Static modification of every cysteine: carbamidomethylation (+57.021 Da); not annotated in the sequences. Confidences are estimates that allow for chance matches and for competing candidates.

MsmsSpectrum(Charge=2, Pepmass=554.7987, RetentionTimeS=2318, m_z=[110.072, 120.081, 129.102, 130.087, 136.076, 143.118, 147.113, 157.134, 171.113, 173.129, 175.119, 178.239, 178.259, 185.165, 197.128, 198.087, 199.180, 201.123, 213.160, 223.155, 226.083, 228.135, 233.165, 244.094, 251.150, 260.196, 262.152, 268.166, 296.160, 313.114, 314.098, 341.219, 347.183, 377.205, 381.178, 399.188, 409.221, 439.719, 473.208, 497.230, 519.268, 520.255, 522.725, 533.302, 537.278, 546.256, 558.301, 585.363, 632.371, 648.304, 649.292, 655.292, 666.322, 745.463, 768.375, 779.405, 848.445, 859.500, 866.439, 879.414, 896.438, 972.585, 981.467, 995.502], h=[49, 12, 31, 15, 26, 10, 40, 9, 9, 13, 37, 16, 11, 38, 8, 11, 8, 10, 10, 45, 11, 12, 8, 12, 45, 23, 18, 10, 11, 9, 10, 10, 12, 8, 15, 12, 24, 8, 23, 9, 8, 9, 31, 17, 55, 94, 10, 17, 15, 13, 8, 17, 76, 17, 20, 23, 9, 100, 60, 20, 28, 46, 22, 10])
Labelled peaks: y1+ (147.113), a2+ (185.165), y1-H2O+ (129.102), y7+ (896.438), immonium Y (136.076), y7-NH3+ (879.414), y6+ (768.375), y5+ (655.292), y1-NH3+ (130.087), y8+ (995.502), b3+ (341.219), b2+ (213.160), y7-H2O++ (439.719), y3+ (377.205)
Best candidate: IVQIDYTEK
ID confidence: confident, 99%
Calculated mass: 1107.5812 Da
Error: +1.5 ppm
Share of listed intensity explained: 20%
Cleavages seen: 6 of 8
Order taken from the database: D5-Y6, T7-E8
Probable second peptide in the scan: QDSLEQFSR, 2+, precursor 555.26. Ions: y1+ (175.119), b2+ (244.094), y2+ (262.152), y3+ (409.221), y4+ (537.278), y5+ (666.322), y6+ (779.405), y7+ (866.439), y8+ (981.467)

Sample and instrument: Sample origin: Moorella thermoacetica ATCC 39073. Sample details: strain: ATCC 39073. The sample was digested using trypsin. How were the spectra acquired? On Orbitrap Fusion Lumos, using HCD.